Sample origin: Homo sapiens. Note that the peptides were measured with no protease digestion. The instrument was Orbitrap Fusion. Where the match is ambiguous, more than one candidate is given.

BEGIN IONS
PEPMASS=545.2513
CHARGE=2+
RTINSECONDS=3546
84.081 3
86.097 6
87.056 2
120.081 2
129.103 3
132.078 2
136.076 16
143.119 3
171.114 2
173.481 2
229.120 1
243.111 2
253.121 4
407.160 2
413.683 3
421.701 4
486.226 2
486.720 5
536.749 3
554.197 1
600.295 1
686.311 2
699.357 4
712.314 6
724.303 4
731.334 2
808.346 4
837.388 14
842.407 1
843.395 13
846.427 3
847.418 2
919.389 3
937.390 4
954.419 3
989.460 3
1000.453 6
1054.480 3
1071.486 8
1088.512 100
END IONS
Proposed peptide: AVYQDM[Oxidation]IYA
Match probability: 98%
Explained intensity: 24%; Backbone bonds with an ion: 4 of 8; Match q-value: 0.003; Organism: Homo sapiens; Order not shown by the fragments: A1-V2, Y3-M6
Ion assignments: 136.076 immonium Y, 837.388 b7, 1000.453 b8, 86.097 immonium L/I, 253.121 y2, 724.303 b6, 919.389 y7, 143.119 a2, 407.160 int(YQD), 171.114 b2, 554.197 int(YQDM[Oxidation])